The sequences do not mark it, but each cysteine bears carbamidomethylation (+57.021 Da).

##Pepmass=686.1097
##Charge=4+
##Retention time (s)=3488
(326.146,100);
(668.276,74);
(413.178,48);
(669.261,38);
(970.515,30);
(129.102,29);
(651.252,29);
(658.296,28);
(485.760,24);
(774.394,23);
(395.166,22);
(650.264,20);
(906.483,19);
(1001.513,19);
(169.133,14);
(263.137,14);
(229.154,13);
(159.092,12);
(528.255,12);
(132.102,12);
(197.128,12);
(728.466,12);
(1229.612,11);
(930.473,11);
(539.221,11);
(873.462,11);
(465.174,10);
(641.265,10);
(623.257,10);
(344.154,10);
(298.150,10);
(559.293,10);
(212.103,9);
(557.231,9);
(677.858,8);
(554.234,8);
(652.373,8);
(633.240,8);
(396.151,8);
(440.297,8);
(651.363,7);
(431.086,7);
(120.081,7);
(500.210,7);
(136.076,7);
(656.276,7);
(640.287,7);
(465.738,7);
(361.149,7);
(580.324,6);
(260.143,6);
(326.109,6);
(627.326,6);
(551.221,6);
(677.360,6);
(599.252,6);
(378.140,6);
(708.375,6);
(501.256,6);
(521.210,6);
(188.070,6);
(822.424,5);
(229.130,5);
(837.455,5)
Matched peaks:
263.14: y(2)
528.26: y(5)
627.33: y(6)
774.39: y(7)
873.46: y(8)
970.52: y(9)
485.76: y(9)²⁺
260.14: b(2)
559.29: b(5)
677.36: b(12)-H2O²⁺
120.08: Imm-F
677.86: b(12)-H2O²⁺ iso1
Candidate sequences:
1. MKDAIKPNLMQTLEGTPVFVHAGPF | 90%
Mass error: +0.6 ppm | Measured neutral mass: 2740.410 Da | Order not fixed by the main ion series: M1-K2, D3-I5, K6-T16, H21-G23, P24-F25
Likely co-fragmented peptide: VRLAPDYDALDVANKIGII, charge 3, m/z 686.05; its peaks: y(1) 132.10, b(4) 440.30, y(7) 728.47, b(8) 930.47, b(11) 1229.61

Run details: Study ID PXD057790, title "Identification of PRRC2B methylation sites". Organism: Homo sapiens. Sample details: strain: HEK 293T; extract: chymotrypsin digest. Protease for the digest: chymotrypsin. Instrument used: Q Exactive. Fragmentation used: HCD.